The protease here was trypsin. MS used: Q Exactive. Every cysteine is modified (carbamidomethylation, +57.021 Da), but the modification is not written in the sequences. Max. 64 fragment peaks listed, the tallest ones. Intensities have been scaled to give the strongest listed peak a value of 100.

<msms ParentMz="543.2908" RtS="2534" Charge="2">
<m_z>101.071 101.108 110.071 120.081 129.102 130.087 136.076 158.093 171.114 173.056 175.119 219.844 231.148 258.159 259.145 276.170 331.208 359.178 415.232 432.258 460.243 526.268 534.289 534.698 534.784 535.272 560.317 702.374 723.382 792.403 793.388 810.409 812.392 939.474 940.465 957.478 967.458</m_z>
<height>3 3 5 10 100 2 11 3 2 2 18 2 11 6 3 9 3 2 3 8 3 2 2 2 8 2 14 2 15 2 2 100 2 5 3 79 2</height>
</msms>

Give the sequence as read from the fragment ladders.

The neutral mass of the precursor (m/z 543.2908, 2+) is 1084.567 Da.

y ladder as read from the C-terminus, with water plus a proton (19.018) as the base:
y1 175.119: +156.101 = R
y? 331.208: +156.089 = tentatively R, or G + V, order unknown
y? 432.258: +101.050 = T
y? 560.317: +128.059 = Q
y? 723.382: +163.065 = Y
y? 810.409: +87.027 = S
y? 957.478: +147.069 = F
Remaining mass between the last y ion and MH+: 128.10 = K

b ions, from the N-terminus, starting at a proton (1.007):
b2 276.170: +275.163 = tentatively F + K, order unknown
b4 526.268: +250.098 = tentatively S + Y, order unknown
b? 812.392: +286.124 = a gap, not read here
MH+ minus water minus the last b ion: 255.17 = tentatively R + V, order unknown

Joining the ladders at b 812.392 and y 331.208: 57.02 = G
Joining the ladders at b 812.392 and y 175.119: 99.07 = V

The peptide KFSYQTGVR is the match, with a theoretical mass of 1084.567 Da.

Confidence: secure
Identified fragments: {"imm. Q": 101.071, "a1": 101.108, "imm. F": 120.081, "imm. Y": 136.076, "y1-NH3": 158.093, "y1": 175.119, "b2-H2O": 258.159, "b2-NH3": 259.145, "b2": 276.170, "y3": 331.208, "y4-NH3": 415.232, "y4": 432.258, "b4": 526.268, "prec-H2O++": 534.289, "y5": 560.317, "y6": 723.382, "y7-H2O": 792.403, "y7-NH3": 793.388, "y7": 810.409, "b7": 812.392, "y8-H2O": 939.474, "y8": 957.478}